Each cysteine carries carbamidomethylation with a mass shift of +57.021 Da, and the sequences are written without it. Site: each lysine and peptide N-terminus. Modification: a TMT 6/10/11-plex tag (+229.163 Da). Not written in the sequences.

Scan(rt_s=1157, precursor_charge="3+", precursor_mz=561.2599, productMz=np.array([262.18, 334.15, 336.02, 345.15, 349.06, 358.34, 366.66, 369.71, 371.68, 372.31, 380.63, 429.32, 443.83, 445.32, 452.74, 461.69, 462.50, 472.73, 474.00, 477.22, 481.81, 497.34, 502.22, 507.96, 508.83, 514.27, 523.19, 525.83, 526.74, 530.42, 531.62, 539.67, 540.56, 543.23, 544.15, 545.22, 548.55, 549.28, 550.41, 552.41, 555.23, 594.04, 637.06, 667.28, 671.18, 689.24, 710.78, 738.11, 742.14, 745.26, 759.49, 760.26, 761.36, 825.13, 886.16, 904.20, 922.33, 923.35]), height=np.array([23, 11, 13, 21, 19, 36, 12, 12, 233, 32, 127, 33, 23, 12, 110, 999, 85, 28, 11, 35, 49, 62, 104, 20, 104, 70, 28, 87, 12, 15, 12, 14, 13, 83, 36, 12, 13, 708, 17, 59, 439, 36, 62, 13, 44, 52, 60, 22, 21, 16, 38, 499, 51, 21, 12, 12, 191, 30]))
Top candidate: NEDTAPSTCQSSR - confident
Formula: C62[13C]4H109N20[15N]O28S | Bond coverage: 7 of 12 | Measured neutral mass: 1680.758 Da
Peak labels: 262.18 (y2), 477.22 (y4), 637.06 (y5), 738.11 (y6), 825.13 (y7), 922.33 (y8), 461.69 (y8^2+), 497.34 (y9^2+), 689.24 (b4), 760.26 (b5), 380.63 (b5^2+), 429.32 (b6^2+), 472.73 (b7^2+), 523.19 (b8^2+), 710.78 (b11^2+), 452.74 (y8-H2O^2+), 671.18 (b4-H2O), 514.27 (b8-H2O^2+), 555.23 (parent-H2O^3+), 761.36 (b5 M+1), 923.35 (y8 M+1)

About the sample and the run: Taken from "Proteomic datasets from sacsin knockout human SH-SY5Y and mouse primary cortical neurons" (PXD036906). Species: Mus musculus. Protease: trypsin. Frag. method: CID. Fragment masses are of low resolution, good to about 0.5 m/z.